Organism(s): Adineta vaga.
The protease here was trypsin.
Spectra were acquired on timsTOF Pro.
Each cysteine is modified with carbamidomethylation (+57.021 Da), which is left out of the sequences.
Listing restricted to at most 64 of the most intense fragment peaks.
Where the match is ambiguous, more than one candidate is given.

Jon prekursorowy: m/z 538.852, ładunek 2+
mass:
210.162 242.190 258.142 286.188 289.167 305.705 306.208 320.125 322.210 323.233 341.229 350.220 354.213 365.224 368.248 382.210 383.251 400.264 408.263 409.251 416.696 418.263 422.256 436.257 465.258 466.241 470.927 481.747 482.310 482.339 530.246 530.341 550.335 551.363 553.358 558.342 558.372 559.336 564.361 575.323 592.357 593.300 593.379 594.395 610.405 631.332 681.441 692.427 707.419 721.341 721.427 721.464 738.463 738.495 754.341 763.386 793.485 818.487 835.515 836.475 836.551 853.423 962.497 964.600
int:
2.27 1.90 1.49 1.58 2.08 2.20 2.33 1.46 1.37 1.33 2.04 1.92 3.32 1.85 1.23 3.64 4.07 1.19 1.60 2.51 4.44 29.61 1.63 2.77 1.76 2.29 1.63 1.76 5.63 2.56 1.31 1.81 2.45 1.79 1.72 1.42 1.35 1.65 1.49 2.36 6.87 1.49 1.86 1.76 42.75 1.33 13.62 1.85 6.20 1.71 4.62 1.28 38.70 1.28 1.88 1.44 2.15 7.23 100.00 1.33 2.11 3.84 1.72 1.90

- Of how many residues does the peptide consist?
  The peptide is 10 residues long.

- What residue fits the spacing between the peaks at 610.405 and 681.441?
  Observed difference: 71.036. Matching residue: alanine (A). Residue mass: 71.037.

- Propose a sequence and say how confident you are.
    LKPGAPIRPK	0.99

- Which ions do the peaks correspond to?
  y3 = 400.264, y5 = 610.405, y5^2 = 305.705, y6 = 681.441, y6^2 = 341.229, y7 = 738.463, y8 = 835.515, y8^2 = 418.263, y9^2 = 482.310, b2 = 242.190, b6 = 564.361, y5-NH3 = 593.379, y7-NH3 = 721.427, y8-NH3 = 818.487, b3-NH3 = 322.210, b8-H2O^2 = 408.263, prec-NH3^2 = 530.341, internal KPGA = 354.213, internal PGAPI = 436.257, internal PGAPIR = 592.357

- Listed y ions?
  y3, y5, y6, y7, y8 and y9.

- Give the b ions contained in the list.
  b2 and b6.

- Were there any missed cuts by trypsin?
  Count: 0.